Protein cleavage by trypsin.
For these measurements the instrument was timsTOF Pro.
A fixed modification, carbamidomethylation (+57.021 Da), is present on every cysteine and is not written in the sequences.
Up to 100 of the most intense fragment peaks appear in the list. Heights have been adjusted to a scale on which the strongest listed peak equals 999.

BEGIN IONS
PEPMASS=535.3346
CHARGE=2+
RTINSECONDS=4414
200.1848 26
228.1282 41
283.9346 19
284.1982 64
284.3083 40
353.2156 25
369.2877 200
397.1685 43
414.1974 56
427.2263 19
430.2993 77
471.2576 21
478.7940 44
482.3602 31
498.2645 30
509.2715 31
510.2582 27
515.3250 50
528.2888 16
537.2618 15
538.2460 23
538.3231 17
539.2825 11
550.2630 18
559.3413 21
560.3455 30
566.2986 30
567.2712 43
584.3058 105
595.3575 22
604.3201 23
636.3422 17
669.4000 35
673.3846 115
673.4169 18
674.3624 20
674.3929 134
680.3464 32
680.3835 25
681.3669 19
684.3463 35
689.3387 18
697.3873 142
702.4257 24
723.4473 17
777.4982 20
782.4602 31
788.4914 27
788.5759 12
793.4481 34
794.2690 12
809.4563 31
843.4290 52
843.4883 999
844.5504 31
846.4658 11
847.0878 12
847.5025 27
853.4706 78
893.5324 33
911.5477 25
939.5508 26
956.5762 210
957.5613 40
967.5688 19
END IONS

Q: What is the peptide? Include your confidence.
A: LLGLNELGLK (confidence 99%)

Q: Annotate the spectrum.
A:
| m/z | ion |
|---|---|
| 843.4883 | y8 |
| 956.5762 | y9 |
| 673.3846 | y6 |
| 430.2993 | y4 |
| 284.1982 | b3 |
| 414.1974 | internal-GLNE |
| 478.7940 | y9++ |
| 793.4481 | b8-NH3 |
| 939.5508 | y9-NH3 |
| 559.3413 | y5 |

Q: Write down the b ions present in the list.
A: b3.

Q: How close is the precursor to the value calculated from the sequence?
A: Since the calculated m/z is 535.3344, the error works out to +0.3 ppm.

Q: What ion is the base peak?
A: You are looking at y8 at m/z 843.4883, which corresponds to the last 8 residues (GLNELGLK), charge 1+.

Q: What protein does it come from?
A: Nitroreductase (SAMN05444388_11470, A0A1M5UNL2), residues 166 to 175.